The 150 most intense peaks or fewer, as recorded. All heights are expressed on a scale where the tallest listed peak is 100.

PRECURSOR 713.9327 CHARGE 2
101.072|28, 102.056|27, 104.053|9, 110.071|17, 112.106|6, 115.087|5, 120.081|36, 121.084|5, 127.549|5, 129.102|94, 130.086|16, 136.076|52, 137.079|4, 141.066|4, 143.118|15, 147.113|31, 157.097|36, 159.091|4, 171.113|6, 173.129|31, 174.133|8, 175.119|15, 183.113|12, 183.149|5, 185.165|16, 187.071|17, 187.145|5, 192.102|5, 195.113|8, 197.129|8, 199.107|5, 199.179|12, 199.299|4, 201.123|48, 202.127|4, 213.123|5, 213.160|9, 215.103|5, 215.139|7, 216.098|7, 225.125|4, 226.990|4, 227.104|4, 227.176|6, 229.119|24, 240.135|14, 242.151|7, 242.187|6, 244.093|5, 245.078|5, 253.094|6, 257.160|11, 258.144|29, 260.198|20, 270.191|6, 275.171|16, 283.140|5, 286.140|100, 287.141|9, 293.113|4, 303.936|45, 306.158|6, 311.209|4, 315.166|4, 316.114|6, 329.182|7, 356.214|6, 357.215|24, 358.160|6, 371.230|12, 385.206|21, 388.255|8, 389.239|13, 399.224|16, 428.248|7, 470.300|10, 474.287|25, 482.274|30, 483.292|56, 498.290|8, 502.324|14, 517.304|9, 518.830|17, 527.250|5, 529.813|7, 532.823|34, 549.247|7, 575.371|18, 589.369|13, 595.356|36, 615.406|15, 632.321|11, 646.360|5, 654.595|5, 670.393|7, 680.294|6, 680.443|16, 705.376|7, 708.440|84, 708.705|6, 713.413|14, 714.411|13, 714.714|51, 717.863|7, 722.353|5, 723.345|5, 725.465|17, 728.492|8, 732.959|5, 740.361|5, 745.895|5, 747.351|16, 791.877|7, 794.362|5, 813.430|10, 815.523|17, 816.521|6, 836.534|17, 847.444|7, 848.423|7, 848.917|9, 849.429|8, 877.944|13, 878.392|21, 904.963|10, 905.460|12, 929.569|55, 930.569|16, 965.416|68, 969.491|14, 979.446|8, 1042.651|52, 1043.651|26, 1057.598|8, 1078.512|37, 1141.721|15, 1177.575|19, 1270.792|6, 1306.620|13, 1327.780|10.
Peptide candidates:
- VGEVLNSILLELK (prob. 99%)
Monoisotopic mass: 1425.8443 Da; Precursor mass error: +4.6 ppm; Matched intensity: 32%; Bond coverage: 12 of 12; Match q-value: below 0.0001; Protein: Angiotensinogen (Agt, P11859); Taxon: Mus musculus; Stretches of unproven order: none
Marked peaks:
ion	m/z
E immonium	102.06
a2	129.10
y1-NH3	130.09
y1	147.11
b2	157.10
y2-H2O	242.19
a3	258.14
y2	260.20
b3	286.14
b3 13C	287.14
LNS internal	315.17
a4	357.22
y3-H2O	371.23
b4	385.21
y3	389.24
GEVL internal	399.22
LNSI internal	428.25
a5	470.30
b5	498.29
y4	502.32
y5	615.41
y6	728.49
y7	815.52
y7 13C	816.52
y8	929.57
y8 13C	930.57
y9	1042.65
y9 13C	1043.65
y10	1141.72
y12	1327.78
Probable second peptide in the scan: RLPDLIKEVLSMDDEIQK, charge 3, m/z 714.72; its peaks: b2 270.19, y2 275.17, y3 388.26, b4 482.27, b5 595.36, y5 632.32, b6 708.44, y6 747.35, b7 836.53, y7 878.39, y9 1078.51, y10 1177.58, y11 1306.62

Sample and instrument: The analysed material came from Mus musculus. The sample: genotype: wild type; health: healthy. Digestion was done with trypsin. Tandem mass spectra were obtained on Q Exactive HF-X by means of HCD fragmentation.